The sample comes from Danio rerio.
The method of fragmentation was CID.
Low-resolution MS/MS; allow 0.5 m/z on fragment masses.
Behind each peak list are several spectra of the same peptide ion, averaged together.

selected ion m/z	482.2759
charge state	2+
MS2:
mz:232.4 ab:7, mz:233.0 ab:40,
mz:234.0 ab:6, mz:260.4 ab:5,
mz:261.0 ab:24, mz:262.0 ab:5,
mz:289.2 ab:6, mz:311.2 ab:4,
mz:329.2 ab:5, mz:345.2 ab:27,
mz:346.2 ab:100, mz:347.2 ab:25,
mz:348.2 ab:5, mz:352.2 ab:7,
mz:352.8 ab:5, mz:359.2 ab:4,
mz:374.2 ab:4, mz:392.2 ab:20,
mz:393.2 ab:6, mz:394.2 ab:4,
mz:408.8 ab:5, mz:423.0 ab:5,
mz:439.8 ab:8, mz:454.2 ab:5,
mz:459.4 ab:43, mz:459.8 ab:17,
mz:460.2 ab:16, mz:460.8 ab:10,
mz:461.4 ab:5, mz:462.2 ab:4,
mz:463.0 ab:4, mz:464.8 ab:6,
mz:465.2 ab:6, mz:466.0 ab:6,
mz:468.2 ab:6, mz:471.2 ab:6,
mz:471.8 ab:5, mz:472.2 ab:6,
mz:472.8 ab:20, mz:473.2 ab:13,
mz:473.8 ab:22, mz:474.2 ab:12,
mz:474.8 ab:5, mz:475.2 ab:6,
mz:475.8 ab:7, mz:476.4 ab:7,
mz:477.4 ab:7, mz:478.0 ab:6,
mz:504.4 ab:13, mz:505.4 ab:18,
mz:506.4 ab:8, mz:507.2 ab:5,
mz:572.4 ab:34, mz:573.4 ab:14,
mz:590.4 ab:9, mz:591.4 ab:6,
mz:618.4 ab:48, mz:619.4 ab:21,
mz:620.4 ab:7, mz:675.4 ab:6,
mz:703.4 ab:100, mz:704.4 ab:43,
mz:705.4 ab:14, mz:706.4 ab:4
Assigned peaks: 289.2 is y2 +NR | 346.2 is y3 +G | 459.4 is y4 +L | 572.4 is y5 +L | 703.4 is y6 +M | 392.2 is b3 +FIM | 505.4 is b4 +L | 618.4 is b5 +L | 675.4 is b6 +G | 329.2 is y3-NH3 | 374.2 is b3-H2O | 590.4 is a5 | 473.2 is parent-H2O++ | 393.2 is b3 13C | 506.4 is b4 13C | 573.4 is y5 13C | 619.4 is b5 13C | 704.4 is y6 13C
What it could be:
1. FIMLLGNR 99%
Molecular formula: C44H74N12O10S
Backbone bonds with an ion: 5 of 7
Order taken from the database: F1-I2, N7-R8